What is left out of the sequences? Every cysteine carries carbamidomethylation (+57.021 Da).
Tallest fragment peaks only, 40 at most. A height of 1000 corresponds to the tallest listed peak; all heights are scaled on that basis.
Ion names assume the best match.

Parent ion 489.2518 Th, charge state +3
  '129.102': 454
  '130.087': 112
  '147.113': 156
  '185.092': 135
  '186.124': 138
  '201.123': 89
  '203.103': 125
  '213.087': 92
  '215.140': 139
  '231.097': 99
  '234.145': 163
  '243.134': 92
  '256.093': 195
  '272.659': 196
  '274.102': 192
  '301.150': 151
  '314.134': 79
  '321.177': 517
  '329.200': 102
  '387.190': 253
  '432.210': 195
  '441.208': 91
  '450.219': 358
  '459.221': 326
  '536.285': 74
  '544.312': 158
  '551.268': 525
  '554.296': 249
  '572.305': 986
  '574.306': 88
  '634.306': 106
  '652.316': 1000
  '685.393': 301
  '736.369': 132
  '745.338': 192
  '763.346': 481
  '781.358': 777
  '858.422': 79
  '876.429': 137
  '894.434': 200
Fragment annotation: 147.11 -> y(1), 234.15 -> y(2), 321.18 -> y(3), 450.22 -> y(4), 551.27 -> y(5), 652.32 -> y(6), 781.36 -> y(7), 894.43 -> y(8), 186.12 -> b(2), 301.15 -> b(3), 459.22 -> b(5), 572.31 -> b(6), 685.39 -> b(7), 129.10 -> y(1)-H2O, 130.09 -> y(1)-NH3, 432.21 -> y(4)-H2O, 634.31 -> y(6)-H2O, 763.35 -> y(7)-H2O, 876.43 -> y(8)-H2O, 441.21 -> b(5)-H2O, 554.30 -> b(6)-H2O, 544.31 -> a(6), 185.09 -> TT-H2O internal, 203.10 -> TT internal, 213.09 -> ET-H2O internal, 215.14 -> LE-CO internal, 231.10 -> ET internal, 243.13 -> LE internal, 256.09 -> DSA-H2O internal, 274.10 -> DSA internal, 387.19 -> DSAL internal
ID: GKDSALLETTESSK (0.99)
Modified residues: none
Precursor error: +1.9 ppm
Matched intensity: 90%
Bonds covered: 11 of 13
Species: Homo sapiens
Observed mass: 1464.734 Da
Stretches of unproven order: G1-K2, S4-A5

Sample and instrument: In terms of species, the sample is from Homo sapiens. Fragment ions were generated by HCD.